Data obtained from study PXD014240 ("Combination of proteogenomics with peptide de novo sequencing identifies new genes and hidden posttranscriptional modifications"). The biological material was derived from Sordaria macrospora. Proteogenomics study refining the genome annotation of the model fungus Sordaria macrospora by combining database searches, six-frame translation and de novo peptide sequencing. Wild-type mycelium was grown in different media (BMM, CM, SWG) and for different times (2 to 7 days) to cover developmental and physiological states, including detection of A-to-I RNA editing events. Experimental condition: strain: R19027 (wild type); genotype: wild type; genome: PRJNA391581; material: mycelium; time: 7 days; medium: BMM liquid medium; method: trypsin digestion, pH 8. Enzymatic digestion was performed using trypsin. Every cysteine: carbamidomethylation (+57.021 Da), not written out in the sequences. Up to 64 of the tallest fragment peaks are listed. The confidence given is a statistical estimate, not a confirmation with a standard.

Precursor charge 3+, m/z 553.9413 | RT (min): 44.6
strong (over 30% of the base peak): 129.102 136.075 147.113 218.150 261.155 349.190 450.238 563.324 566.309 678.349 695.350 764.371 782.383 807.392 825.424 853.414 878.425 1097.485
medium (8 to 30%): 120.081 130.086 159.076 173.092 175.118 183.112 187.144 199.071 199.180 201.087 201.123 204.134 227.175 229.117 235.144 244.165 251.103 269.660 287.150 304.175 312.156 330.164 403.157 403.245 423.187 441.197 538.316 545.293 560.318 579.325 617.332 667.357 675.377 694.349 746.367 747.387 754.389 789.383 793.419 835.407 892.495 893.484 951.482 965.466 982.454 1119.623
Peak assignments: 147.113: y1 +K | 218.150: y2 +A | 349.190: y3 +M | 450.238: y4 +T | 563.324: y5 +L | 678.349: y6 +D | 807.392: y7 +E | 878.425: y8 +A | 965.466: y9 +S | 304.175: b2 +FR | 403.245: b3 +V | 566.309: b4 +Y | 695.350: b5 +E | 782.383: b6 +S | 853.414: b7 +A | 982.454: b8 +E | 1097.485: b9 +D | 129.102: y1-H2O | 130.086: y1-NH3 | 201.123: y2-NH3 | 789.383: y7-H2O | 287.150: b2-NH3 | 764.371: b6-H2O | 835.407: b7-H2O | 538.316: a4 | 667.357: a5 | 754.389: a6 | 825.424: a7 | 159.076: int(SA) | 173.092: int(AE-CO) | 201.087: int(AE) | 229.117: int(DL) | 312.156: int(DLT-H2O) | 330.164: int(DLT) | 120.081: immonium F | 136.075: immonium Y
Candidates:
1. FRVYESAEDLTMAK (0.99)
Modifications: none | Chemical formula: C73H114N18O24S | Calculated monoisotopic mass: 1658.7974 Da | Precursor mass error: +2.8 ppm | Matched intensity: 75% | Backbone bonds with an ion: 12 of 13 | Measured neutral mass: 1658.802 Da